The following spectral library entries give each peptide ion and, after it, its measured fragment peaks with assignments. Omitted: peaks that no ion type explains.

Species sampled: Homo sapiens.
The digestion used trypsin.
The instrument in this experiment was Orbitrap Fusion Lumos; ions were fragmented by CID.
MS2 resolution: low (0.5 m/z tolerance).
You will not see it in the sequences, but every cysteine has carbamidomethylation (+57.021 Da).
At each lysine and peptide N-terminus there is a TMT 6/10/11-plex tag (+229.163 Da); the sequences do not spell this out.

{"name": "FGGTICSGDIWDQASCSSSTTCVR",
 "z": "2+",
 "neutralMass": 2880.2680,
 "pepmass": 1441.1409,
 "peaks": [[564.18, 0.050, "a4"], [592.32, 0.146, "b4"], [677.42, 0.069, "a5"], [705.40, 0.175, "b5"], [706.42, 0.073, "b5 M+1"], [723.31, 0.055, "y6"], [810.38, 0.051, "y7"], [865.43, 0.134, "b6"], [897.33, 0.085, "y8"], [898.33, 0.051, "y8 M+1"], [952.48, 0.077, "b7"], [1009.60, 0.052, "b8"], [1057.41, 0.082, "y9"], [1106.43, 0.050, "b9-H2O"], [1124.46, 0.916, "b9"], [1144.47, 0.199, "y10"], [1145.63, 0.218, "y20^2"], [1215.45, 0.140, "y11"], [1216.45, 0.127, "y11 M+1"], [1237.55, 0.201, "b10"], [1325.50, 0.110, "y12-H2O"], [1326.51, 0.287, "y12-NH3"], [1327.52, 0.202, "y12-NH3 M+1"], [1343.56, 1.000, "y12"], [1344.57, 0.980, "y12 M+1"], [1423.70, 0.199, "b11"], [1424.68, 0.107, "b11 M+1"], [1458.44, 0.130, "y13"], [1520.70, 0.056, "b12-H2O"], [1538.70, 0.849, "b12"], [1644.60, 0.206, "y14"], [1666.72, 0.101, "b13"], [1737.68, 0.101, "b14"], [1757.71, 0.435, "y15"], [1929.75, 0.052, "y17"]]}
Match confidence: 99%

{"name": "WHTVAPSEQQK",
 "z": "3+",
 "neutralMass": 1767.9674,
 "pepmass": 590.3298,
 "peaks": [[376.25, 0.080, "y1"], [377.30, 0.019, "y1 M+1"], [412.82, 0.046, "b5^2"], [473.38, 0.155, "y6^2"], [504.24, 0.042, "y2"], [508.75, 0.054, "y7^2"], [558.36, 0.904, "y8^2"], [569.32, 1.000, "b8^2"], [697.50, 0.027, "b10^2"], [753.29, 0.025, "b4"], [824.41, 0.066, "b5"], [945.68, 0.024, "y6"]]}
Match confidence: 99%

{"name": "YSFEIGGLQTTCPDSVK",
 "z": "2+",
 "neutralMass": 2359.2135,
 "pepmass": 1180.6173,
 "peaks": [[376.20, 0.181, "y1"], [480.18, 0.117, "b2"], [562.30, 1.000, "y3"], [563.26, 0.325, "y3 M+1"], [627.36, 0.205, "b3"], [728.32, 0.157, "a4"], [756.32, 0.887, "b4"], [757.33, 0.394, "b4 M+1"], [774.38, 0.560, "y5"], [775.34, 0.241, "y5 M+1"], [869.40, 0.469, "b5"], [870.44, 0.332, "b5 M+1"], [926.48, 0.177, "b6"], [934.33, 0.241, "y6"], [983.59, 0.219, "b7"], [984.66, 0.257, "y16^2"], [1035.43, 0.223, "y7"], [1036.41, 0.123, "y7 M+1"], [1096.44, 0.222, "b8"], [1136.47, 0.392, "y8"], [1137.52, 0.343, "y8 M+1"], [1224.51, 0.374, "b9"], [1225.59, 0.277, "b9 M+1"], [1247.57, 0.148, "y9-NH3"], [1264.70, 0.256, "y9"], [1325.61, 0.189, "b10"], [1377.61, 0.120, "y10"], [1434.69, 0.146, "y11"], [1491.73, 0.561, "y12"], [1569.73, 0.128, "b12-NH3"], [1586.67, 0.222, "b12"], [1604.75, 0.193, "y13"], [1781.72, 0.104, "b14-NH3"], [1798.78, 0.160, "b14"]]}
Match confidence: 99%

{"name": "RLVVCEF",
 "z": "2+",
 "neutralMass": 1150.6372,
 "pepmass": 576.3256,
 "peaks": [[277.15, 0.116, "y2-H2O"], [386.30, 0.051, "b1"], [429.35, 0.224, "b5^2"], [437.10, 0.055, "y3-H2O"], [455.12, 0.110, "y3"], [493.81, 1.000, "b6^2"], [499.33, 0.032, "b2"], [567.32, 0.259, "precursor-H2O^2"], [570.31, 0.032, "a3"], [581.35, 0.123, "b3-NH3"], [598.34, 0.096, "b3"], [669.50, 0.060, "a4"], [680.40, 0.290, "b4-NH3"], [681.45, 0.024, "b4-NH3 M+1"], [697.53, 0.206, "b4"], [766.49, 0.100, "y6"], [840.46, 0.090, "b5-NH3"], [857.53, 0.043, "b5"], [969.58, 0.044, "b6-NH3"], [986.67, 0.088, "b6"]]}
Match confidence: 95%